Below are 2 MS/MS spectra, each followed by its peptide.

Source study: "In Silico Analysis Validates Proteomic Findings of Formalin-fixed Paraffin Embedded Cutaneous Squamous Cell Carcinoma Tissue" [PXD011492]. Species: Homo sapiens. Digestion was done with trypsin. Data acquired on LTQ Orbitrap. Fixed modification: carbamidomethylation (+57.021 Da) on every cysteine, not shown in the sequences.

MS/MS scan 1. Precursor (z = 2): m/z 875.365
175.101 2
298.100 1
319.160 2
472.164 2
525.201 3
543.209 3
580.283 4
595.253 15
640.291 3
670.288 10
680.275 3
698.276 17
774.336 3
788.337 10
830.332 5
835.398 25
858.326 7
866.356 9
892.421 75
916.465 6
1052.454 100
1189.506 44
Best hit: SSGSGGGAHCGPGTGGFGSR
How sure: 0.90
Cleavages seen: 6 of 19
Marked peaks:
m/z 580.283: y6
m/z 835.398: y9
m/z 892.421: y10
m/z 1052.454: y11
m/z 1189.506: y12
m/z 595.253: y12++
m/z 788.337: y18++
m/z 698.276: b9
m/z 858.326: b10
m/z 543.209: b8-H2O
m/z 680.275: b9-H2O
m/z 670.288: a9
m/z 866.356: prec-H2O++

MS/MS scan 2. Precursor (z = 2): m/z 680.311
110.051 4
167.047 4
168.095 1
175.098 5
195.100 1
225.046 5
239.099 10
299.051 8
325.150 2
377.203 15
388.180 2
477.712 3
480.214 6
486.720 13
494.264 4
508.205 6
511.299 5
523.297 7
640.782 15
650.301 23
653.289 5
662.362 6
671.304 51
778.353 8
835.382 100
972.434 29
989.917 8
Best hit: QGTTHGQTGDTTR
How sure: 0.90
Cleavages seen: 5 of 12
Marked peaks:
m/z 377.203: y3
m/z 650.301: y6
m/z 778.353: y7
m/z 835.382: y8
m/z 972.434: y9
m/z 486.720: y9++
m/z 388.180: b4
m/z 477.712: y9-H2O++
m/z 508.205: b5-NH3
m/z 671.304: prec-H2O++